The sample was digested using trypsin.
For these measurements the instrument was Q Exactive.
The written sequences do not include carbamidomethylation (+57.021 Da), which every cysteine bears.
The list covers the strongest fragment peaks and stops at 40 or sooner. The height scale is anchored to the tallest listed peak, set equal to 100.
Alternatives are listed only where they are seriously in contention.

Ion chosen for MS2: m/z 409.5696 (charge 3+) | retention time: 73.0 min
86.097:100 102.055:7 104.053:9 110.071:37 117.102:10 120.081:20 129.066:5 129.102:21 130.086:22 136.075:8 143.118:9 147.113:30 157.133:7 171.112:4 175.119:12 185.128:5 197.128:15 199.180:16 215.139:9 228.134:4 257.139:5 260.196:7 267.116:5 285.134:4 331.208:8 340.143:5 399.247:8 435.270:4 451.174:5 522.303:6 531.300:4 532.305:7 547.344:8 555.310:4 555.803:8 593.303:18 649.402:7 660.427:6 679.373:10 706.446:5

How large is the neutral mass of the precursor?
Neutral mass: 1225.687 Da; formula: (m/z − 1.00728) × 3.

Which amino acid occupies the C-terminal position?
Lysine [K].

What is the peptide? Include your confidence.
VQMAHISSLIK
Confidence in the match: 99%
Other contenders: nothing close

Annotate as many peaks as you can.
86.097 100 imm. L/I
102.055 7 ?
104.053 9 imm. M
110.071 37 imm. H
117.102 10 ?
120.081 20 ?
129.066 5 ?
129.102 21 y1-H2O
130.086 22 y1-NH3
136.075 8 ?
143.118 9 ?
147.113 30 y1
157.133 7 ?
171.112 4 ?
175.119 12 ?
185.128 5 ?
197.128 15 ?
199.180 16 ?
215.139 9 ?
228.134 4 b2
257.139 5 ?
260.196 7 y2
267.116 5 ?
285.134 4 ?
331.208 8 ?
340.143 5 internal-MAH
399.247 8 y7^2
435.270 4 ?
451.174 5 ?
522.303 6 ?
531.300 4 ?
532.305 7 ?
547.344 8 y5
555.310 4 y10-H2O^2
555.803 8 y10-NH3^2
593.303 18 ?
649.402 7 ?
660.427 6 y6
679.373 10 ?
706.446 5 ?

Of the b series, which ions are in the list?
b2.

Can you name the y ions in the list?
y1, y2, y5, y6 and y7.

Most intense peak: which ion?
m/z 86.097 is labelled imm. L/I, which refers to the immonium ion of leucine or isoleucine.

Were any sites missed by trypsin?
There are none.